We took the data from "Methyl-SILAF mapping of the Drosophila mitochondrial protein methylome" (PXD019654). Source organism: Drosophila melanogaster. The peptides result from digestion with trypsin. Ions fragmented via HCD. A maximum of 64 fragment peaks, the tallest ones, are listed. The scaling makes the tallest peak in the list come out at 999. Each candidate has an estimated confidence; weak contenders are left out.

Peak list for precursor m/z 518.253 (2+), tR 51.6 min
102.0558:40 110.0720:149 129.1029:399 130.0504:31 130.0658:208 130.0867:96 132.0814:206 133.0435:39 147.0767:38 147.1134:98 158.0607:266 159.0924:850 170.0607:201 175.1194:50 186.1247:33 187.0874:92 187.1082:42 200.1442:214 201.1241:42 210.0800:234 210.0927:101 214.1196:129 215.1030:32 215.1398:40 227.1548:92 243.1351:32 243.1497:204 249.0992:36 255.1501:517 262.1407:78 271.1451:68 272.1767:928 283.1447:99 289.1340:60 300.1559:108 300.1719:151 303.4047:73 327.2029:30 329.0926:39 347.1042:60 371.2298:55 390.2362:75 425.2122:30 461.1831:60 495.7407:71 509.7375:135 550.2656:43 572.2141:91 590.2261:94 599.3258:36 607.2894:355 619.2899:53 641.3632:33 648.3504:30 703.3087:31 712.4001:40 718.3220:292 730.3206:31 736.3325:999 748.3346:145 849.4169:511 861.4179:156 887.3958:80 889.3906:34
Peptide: WLEGC[Carbamidomethyl]KDK
Conf.: 99%
Other contenders: none in contention
Modifications: carbamidomethylation on C5 | Elemental formula: C45H70N12O14S | Theoretical neutral mass: 1034.4855 Da | Matched intensity: 57% | Bonds covered: 7 of 7 | Species: Drosophila melanogaster
Peaks accounted for: 147.1134: y1; 262.1407: y2; 390.2362: y3; 550.2656: y4; 607.2894: y5; 736.3325: y6; 849.4169: y7; 425.2122: y7++; 300.1719: b2; 889.3906: b7; 129.1029: y1-H2O; 130.0867: y1-NH3; 718.3220: y6-H2O; 272.1767: a2; 509.7375: precursor-NH3++; 215.1398: int LE-CO; 243.1351: int LE; 289.1340: int C[Carbamidomethyl]K; 300.1559: int LEG; 329.0926: int EGC[Carbamidomethyl]-H2O; 347.1042: int EGC[Carbamidomethyl]; 461.1831: int GC[Carbamidomethyl]KD; 102.0558: E immonium; 133.0435: C(cam) immonium; 159.0924: W immonium